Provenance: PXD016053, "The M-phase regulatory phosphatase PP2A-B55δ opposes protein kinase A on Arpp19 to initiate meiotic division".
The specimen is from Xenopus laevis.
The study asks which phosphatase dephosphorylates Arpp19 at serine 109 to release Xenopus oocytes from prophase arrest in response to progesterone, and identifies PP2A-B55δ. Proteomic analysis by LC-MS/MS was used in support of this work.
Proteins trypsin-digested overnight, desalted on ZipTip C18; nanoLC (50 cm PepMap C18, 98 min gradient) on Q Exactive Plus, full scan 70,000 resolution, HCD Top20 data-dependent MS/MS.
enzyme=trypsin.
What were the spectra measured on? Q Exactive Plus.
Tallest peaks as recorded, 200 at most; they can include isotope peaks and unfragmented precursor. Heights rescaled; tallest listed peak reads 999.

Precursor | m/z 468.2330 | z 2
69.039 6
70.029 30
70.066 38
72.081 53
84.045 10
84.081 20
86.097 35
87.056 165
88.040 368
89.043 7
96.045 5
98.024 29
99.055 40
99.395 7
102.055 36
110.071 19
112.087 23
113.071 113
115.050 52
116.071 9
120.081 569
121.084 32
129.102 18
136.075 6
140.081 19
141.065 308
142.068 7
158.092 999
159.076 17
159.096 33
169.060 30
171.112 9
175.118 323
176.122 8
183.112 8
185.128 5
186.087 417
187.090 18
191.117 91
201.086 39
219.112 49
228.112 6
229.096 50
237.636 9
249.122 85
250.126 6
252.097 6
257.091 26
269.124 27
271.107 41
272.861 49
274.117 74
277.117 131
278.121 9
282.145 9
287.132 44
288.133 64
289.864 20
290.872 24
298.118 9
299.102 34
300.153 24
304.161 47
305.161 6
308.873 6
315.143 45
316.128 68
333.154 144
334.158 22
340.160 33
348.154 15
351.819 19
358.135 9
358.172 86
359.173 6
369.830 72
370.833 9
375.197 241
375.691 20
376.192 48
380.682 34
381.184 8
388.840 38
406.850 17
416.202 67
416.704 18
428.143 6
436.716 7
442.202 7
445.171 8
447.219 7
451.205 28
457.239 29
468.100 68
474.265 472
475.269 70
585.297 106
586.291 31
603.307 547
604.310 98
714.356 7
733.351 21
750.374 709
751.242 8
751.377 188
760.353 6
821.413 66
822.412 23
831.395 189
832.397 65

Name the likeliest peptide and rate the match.
NAFEVAER
Probability correct: 0.99

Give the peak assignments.
175.12: y1
304.16: y2
375.20: y3
474.27: y4
237.64: y4^2
603.31: y5
750.37: y6
375.69: y6^2
821.41: y7
186.09: b2
333.15: b3
287.13: y2-NH3
358.17: y3-NH3
457.24: y4-NH3
585.30: y5-H2O
733.35: y6-NH3
169.06: b2-NH3
315.14: b3-H2O
316.13: b3-NH3
445.17: b4-NH3
87.06: a1
158.09: a2
171.11: VA internal
191.12: AF-CO internal
201.09: AE internal
219.11: AF internal
249.12: FE-CO internal
277.12: FE internal
282.15: EVA-H2O internal
300.15: EVA internal
348.15: AFE internal
447.22: AFEV internal
72.08: immonium V
84.05: immonium E-H2O
102.06: immonium E
112.09: immonium R-NH3
120.08: immonium F
121.08: immonium F iso1
159.10: a2 iso1
176.12: y1 iso1
187.09: b2 iso1
250.13: FE-CO internal iso1
278.12: FE internal iso1
305.16: y2 iso1
334.16: b3 iso1
359.17: y3-NH3 iso1
475.27: y4 iso1
604.31: y5 iso1
751.38: y6 iso1
822.41: y7 iso1

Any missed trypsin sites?
None present.